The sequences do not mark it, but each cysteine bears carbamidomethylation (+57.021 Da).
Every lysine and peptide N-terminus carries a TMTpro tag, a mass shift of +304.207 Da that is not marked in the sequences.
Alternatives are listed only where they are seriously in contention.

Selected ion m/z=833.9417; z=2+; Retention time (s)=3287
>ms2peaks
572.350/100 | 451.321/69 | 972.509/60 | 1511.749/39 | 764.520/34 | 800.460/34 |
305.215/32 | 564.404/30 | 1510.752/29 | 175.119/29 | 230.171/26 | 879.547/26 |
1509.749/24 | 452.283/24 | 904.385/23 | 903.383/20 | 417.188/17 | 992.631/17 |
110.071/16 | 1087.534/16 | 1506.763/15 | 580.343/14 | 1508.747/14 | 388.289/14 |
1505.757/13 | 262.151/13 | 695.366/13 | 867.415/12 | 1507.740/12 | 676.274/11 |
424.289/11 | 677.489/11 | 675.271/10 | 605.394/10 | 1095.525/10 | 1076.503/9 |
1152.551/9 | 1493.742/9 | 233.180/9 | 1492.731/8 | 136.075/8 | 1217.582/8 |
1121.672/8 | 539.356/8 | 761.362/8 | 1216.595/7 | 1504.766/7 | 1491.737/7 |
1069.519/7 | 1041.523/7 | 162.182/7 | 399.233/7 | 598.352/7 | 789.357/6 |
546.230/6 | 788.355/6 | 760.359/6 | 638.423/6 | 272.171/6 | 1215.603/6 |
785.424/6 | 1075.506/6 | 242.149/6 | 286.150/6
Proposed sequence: FQN(deam)GDIDGVLQR
Match confidence: 99%
Alternatives: none close
PTMs: deamidation on N3; Molecular formula: C66[13C]7H116N18[15N]2O24; Precursor error: +2.5 ppm; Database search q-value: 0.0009; Protein match: Mitochondrial 10-formyltetrahydrofolate dehydrogenase (ALDH1L2, Q3SY69); Species: Homo sapiens; Precursor neutral mass: 1665.869 Da; Stretches of unproven order: G4-D5, I6-D7, V9-Q11
Fragment annotation:
mz,ion
175.119,y1+ +R
572.350,y5+
800.460,y7+ +ID
972.509,y9+ +GD
1087.534,y10+ +N(deam)
1215.603,y11+ +Q
452.283,b1+ +F
580.343,b2+ +Q
695.366,b3+ +N(deam)
867.415,b5+ +GD
1095.525,b7+ +ID
1152.551,b8+ +G
286.150,y2-NH3+
399.233,y3-NH3+
1069.519,y10-H2O+
424.289,a1+
305.215,cleaved tag

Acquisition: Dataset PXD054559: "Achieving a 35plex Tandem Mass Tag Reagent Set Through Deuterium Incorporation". The sample was sourced from Homo sapiens. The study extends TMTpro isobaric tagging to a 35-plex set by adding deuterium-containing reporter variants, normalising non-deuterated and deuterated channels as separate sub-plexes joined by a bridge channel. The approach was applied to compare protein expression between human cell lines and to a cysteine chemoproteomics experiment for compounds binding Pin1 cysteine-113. Sample details: material: cells. Proteins were subjected to digestion with trypsin. Fragmentation used: HCD.